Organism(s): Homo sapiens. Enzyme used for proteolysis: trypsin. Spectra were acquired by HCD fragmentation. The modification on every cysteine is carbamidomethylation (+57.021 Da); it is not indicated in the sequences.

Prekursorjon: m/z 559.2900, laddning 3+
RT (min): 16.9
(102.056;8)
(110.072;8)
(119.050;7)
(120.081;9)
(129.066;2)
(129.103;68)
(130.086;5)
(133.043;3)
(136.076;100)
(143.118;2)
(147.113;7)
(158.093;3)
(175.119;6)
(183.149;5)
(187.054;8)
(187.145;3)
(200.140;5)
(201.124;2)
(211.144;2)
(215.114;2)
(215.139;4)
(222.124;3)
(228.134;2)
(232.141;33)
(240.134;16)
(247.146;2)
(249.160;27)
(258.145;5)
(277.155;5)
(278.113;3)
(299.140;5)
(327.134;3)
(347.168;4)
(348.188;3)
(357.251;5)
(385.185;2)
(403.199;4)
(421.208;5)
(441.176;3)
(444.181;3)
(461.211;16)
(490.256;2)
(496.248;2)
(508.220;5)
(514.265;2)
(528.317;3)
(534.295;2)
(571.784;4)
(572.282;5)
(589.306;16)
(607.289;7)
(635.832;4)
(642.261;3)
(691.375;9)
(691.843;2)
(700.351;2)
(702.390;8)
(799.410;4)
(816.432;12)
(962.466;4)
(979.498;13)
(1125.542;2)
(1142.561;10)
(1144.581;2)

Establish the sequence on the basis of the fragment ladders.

Precursor at m/z 559.2900 and 3+, hence neutral mass 1674.848 Da.

y-ion series, C-terminus onward, starting at 19.018 (water plus a proton):
y1 175.119: +156.101 = R
y2 232.141: +57.022 = G
y3 347.168: +115.027 = D
y4 461.211: +114.043 = N
y5 589.306: +128.095 = K
y6 702.390: +113.084 = L/I
y7 816.432: +114.042 = N
y8 979.498: +163.066 = Y
y9 1142.561: +163.063 = Y
Last y -> MH+ (whole peptide): 533.29 = a gap (residues unknown)

Start at 1.007 (a proton) and follow the b series from the N-terminus:
b2 277.155: +276.148 = tentatively L/I + Y, order unknown
b4 534.295: +257.140 = tentatively E + K, or R + T, order unknown

So far the sequence reads <gap 276.148><gap 257.140>YYNLKNDGR, with masses in place of the unread parts. Any L could be I.

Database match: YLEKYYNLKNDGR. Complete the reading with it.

276.148: YL, 276.147 by calculation
257.140: EK, 257.138 by calculation
Calculated mass 1674.837 Da; observed 1674.848 Da.

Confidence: 0.90
Matched peaks: 102.06: immonium E, 136.08: immonium Y, 158.09: y1-NH3, 175.12: y1, 200.14: NL-CO internal, 215.11: y2-NH3, 228.13: NL internal, 232.14: y2, 240.13: EK-H2O internal, 249.16: a2, 258.15: EK internal, 277.16: b2, 278.11: YN internal, 299.14: YY-CO internal, 327.13: YY internal, 347.17: y3, 403.20: EKY-H2O internal, 421.21: EKY internal, 441.18: YYN internal, 444.18: y4-NH3, 461.21: y4, 490.26: y8++, 534.30: b4, 571.78: y9++, 572.28: y5-NH3, 589.31: y5, 635.83: y10++, 691.84: y11-NH3++, 700.35: y11++, 702.39: y6, 799.41: y7-NH3, 816.43: y7, 962.47: y8-NH3, 979.50: y8, 1125.54: y9-NH3, 1142.56: y9